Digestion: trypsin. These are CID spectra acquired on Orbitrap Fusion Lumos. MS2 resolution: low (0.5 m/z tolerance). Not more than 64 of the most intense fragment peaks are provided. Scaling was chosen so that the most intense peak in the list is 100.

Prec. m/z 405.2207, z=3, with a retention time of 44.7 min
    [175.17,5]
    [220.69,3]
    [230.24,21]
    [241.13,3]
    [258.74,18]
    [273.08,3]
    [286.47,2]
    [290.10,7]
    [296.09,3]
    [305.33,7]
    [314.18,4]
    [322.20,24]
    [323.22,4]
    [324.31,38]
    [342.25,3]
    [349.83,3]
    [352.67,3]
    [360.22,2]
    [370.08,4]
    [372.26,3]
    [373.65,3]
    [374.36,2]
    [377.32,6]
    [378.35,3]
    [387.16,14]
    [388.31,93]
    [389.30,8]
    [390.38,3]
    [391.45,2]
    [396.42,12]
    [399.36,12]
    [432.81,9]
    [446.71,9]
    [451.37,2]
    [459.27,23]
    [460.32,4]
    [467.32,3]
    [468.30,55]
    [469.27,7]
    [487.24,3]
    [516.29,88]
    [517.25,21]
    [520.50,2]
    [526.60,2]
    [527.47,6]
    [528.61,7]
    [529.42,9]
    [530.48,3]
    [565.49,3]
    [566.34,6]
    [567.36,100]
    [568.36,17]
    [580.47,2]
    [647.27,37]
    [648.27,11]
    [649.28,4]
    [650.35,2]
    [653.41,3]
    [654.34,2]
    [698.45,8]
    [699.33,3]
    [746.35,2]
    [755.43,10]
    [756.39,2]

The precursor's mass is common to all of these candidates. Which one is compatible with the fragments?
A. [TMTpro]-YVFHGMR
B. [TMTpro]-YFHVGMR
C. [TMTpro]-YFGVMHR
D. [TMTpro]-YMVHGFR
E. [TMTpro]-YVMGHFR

Answer: E
Series b and y, matched ions: 8 for A, 5 for B, 5 for C, 10 for D and 16 for E.

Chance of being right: 0.99
Interpreted peaks: y1 175.17 | y2 322.20 | y3 459.27 | y3++ 230.24 | y4 516.29 | y4++ 258.74 | y5 647.27 | y5++ 324.31 | y6 746.35 | b1 468.30 | b2 567.36 | b3 698.45 | b4 755.43 | b5++ 446.71 | parent-H2O+++ 399.36 | y3 iso1 460.32 | b1 iso1 469.27 | y4 iso1 517.25 | b2 iso1 568.36 | y5 iso1 648.27 | b3 iso1 699.33 | b4 iso1 756.39